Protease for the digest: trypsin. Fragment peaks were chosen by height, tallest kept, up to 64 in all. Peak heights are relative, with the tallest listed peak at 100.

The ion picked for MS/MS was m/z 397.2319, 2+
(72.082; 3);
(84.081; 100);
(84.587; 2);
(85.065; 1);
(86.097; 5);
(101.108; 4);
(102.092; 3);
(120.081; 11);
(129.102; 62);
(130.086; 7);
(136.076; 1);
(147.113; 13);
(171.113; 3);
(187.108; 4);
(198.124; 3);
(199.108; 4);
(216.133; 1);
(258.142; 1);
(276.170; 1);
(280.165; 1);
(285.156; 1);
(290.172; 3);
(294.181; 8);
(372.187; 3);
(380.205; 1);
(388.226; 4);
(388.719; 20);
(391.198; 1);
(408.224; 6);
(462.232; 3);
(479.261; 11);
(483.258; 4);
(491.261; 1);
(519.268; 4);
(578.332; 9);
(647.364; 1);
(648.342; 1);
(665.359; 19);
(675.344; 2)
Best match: KSVANFK
Certainty: 99%
Elemental formula: C36H60N10O10
Monoisotopic mass: 792.4494 Da
Share of listed intensity explained: 92%
Neutral mass: 792.449 Da
Order taken from the database: none
Assignments:
mz,ion
72.082,imm(V)
84.081,imm(K-NH3)
101.108,a1
120.081,imm(F)
129.102,y1-H2O
130.086,y1-NH3
147.113,y1
171.113,internal VA
187.108,internal SV
198.124,b2-H2O
199.108,b2-NH3
216.133,b2
258.142,internal SVA
276.170,y2-H2O
285.156,internal VAN
294.181,y2
372.187,internal SVAN
388.226,prec-H2O 2+
388.719,prec-NH3 2+
391.198,y3-NH3
408.224,y3
462.232,y4-NH3
479.261,y4
483.258,b5-NH3
578.332,y5
648.342,y6-NH3
665.359,y6